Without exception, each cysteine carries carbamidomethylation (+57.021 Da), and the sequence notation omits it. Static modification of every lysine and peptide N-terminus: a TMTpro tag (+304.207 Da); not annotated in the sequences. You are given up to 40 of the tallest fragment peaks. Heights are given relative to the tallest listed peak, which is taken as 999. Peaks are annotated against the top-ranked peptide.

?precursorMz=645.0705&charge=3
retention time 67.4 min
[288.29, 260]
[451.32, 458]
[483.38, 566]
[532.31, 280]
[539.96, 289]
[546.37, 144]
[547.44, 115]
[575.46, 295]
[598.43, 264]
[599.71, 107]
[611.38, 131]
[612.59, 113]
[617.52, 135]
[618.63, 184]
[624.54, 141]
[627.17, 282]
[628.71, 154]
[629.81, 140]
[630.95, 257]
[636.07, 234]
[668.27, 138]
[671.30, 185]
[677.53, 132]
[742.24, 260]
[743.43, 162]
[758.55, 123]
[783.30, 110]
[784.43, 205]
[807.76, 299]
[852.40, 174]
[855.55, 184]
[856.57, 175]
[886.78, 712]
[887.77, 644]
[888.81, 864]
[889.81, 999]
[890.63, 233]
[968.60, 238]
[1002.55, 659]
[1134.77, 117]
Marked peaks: 483.38 is b3^2, 451.32 is y1, 575.46 is b5^2, 539.96 is b4^2, 598.43 is y2, 742.24 is b8^2, 968.60 is y6, 784.43 is y4, 855.55 is y5, 758.55 is y8^2
Rank 1: LKDIAGEFK
Confidence: confident
Alternative assignments: n/a
Calculated monoisotopic mass: 1932.1866 Da
Matched intensity: 26%
Bond coverage: 6 of 8
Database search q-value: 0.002
Source protein: Atlastin-3 (ATL3, Q6DD88)
Stretches of unproven order: K2-D3, G6-E7

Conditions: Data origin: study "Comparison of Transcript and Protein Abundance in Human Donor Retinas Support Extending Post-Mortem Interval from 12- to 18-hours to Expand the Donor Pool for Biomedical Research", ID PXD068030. Sample: Homo sapiens. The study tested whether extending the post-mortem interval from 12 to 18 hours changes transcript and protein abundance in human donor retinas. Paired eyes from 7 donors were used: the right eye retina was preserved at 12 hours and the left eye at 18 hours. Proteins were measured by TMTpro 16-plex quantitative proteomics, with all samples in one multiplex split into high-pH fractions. Recorded for this sample: material: retina (macular punch inferior to fovea); mixed in multiplex: post-mortem interval 12 h and 18 h, 7 donors; fraction: high pH fraction 34% acetonitrile. Digested with trypsin. Fragmentation: CID; instrument: Orbitrap Eclipse. Expect fragment mass errors of up to 0.5 m/z.